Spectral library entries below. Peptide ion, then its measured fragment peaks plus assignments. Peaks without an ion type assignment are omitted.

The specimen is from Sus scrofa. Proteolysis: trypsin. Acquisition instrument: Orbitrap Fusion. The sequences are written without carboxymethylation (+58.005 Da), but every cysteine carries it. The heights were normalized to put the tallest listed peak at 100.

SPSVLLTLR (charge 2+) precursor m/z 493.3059
157.099 48 a2
159.115 13 internal SV-28
167.083 5 b2-18
175.121 21 y1
185.094 39 b2
187.110 9 internal SV
187.146 3 internal LT-28
199.183 6 internal LL-28
215.141 6 internal LT
227.178 3 internal LL
254.117 33 b3-18
266.153 7 internal PSV-18
271.180 6 y2-17
272.128 14 b3
282.185 2 internal SVL-18
284.164 7 internal PSV
288.207 6 y2
300.196 4 internal SVL
343.203 5 a4
353.186 11 b4-18
371.197 5 b4
372.229 6 y3-17
389.256 21 y3
397.250 3 internal PSVL
449.796 10 y8(2+)
466.271 2 b5-18
485.313 3 y4-17
502.342 52 y4
598.403 3 y5-17
615.426 100 y5
714.496 39 y6
783.517 7 y7-18
801.529 96 y7
898.578 4 y8
Probability: 99%

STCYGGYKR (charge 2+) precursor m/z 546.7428
136.077 17 Y immonium
158.094 5 y1-17
161.094 25 a2
171.078 20 b2-18
175.121 45 y1
189.089 22 b2
263.074 5 internal TC
290.668 8 y5(2+)
332.095 31 b3-18
350.106 8 b3
372.198 19 y6(2+)
452.708 26 y7(2+)
503.236 9 y8(2+)
523.306 16 y4
563.297 8 y5-17
580.328 100 y5
743.393 79 y6
887.390 5 y7-17
904.408 91 y7
Probability: 99%

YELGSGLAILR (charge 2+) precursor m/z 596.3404
136.075 38 Y immonium
143.117 1 internal LG-28
171.112 2 internal LG
175.118 5 y1
258.145 2 internal LGS
265.118 60 a2
288.203 5 y2
293.113 73 b2
315.166 1 internal LGSG
356.230 2 y7-18(2+)
401.288 5 y3
406.197 4 b3
441.283 5 y9-18(2+)
450.286 2 y9(2+)
463.220 1 b4
472.324 14 y4
585.407 5 y5
587.337 1 parent-18(2+)
587.829 3 parent-17(2+)
642.429 23 y6
729.461 22 y7
768.471 4 y8-18
786.482 85 y8
881.553 3 y9-18
899.565 100 y9
1010.594 2 y10-18
1028.605 7 y10
Probability: 99%

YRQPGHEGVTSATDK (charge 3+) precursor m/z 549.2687
136.077 13 Y immonium
147.114 42 y1
226.122 17 internal QP
262.143 42 y2
303.147 10 b2-17
320.177 24 b2
363.193 31 y3
370.191 95 b6(2+)
434.233 14 y4
434.713 53 b7(2+)
448.236 23 b3
463.224 88 b8(2+)
512.765 18 b9(2+)
521.262 25 y5
543.276 21 parent-18(3+)
554.278 23 b10-18(2+)
554.779 26 b10-18(2+) isotope
597.794 24 b11-18(2+)
602.313 100 b5
606.798 24 b11(2+)
622.312 54 y6
633.312 12 b12-18(2+)
642.320 18 b12(2+)
721.379 17 y7
739.371 45 b6
741.353 13 b14-18(2+)
750.361 12 b14(2+)
778.405 82 y8
889.439 15 y9-18
907.452 37 y9
Probability: 99%